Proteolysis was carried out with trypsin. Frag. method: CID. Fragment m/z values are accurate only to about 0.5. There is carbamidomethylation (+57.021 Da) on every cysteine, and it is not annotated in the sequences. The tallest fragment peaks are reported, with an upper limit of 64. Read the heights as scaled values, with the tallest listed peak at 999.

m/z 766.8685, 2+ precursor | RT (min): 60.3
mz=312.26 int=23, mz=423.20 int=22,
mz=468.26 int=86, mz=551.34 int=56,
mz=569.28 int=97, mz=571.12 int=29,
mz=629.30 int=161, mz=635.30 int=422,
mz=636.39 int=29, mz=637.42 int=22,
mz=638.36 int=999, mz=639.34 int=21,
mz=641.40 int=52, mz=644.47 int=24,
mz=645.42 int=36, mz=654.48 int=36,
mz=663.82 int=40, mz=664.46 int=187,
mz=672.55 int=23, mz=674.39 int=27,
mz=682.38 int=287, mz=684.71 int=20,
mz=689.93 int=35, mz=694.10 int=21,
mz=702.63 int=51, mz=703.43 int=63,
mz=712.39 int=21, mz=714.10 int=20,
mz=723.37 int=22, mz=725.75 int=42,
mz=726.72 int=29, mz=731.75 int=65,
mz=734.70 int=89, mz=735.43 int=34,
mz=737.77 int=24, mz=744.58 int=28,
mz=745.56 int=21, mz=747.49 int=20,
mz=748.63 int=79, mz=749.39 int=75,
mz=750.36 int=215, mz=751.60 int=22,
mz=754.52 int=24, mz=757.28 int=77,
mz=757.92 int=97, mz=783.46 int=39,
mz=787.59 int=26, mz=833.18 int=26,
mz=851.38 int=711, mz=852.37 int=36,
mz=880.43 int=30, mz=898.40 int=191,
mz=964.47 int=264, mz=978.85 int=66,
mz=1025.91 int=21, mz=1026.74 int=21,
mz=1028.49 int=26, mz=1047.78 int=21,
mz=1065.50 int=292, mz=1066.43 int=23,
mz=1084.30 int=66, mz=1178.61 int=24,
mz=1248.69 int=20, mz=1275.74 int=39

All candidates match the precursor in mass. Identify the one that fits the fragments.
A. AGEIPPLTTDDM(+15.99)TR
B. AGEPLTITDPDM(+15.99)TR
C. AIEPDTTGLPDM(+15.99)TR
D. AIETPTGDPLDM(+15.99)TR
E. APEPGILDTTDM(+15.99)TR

B

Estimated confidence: 99%
Ion assignments: {"423.20": "y3", "468.26": "b5", "551.34": "b6-H2O", "569.28": "b6", "629.30": "y11-H2O++", "635.30": "y5", "636.39": "y5 13C", "638.36": "y11++", "664.46": "b7-H2O", "682.38": "b7", "750.36": "y6", "757.92": "p-H2O++", "783.46": "b8", "851.38": "y7", "852.37": "y7 13C", "880.43": "b9-H2O", "898.40": "b9", "964.47": "y8", "1065.50": "y9", "1066.43": "y9 13C", "1178.61": "y10", "1275.74": "y11"}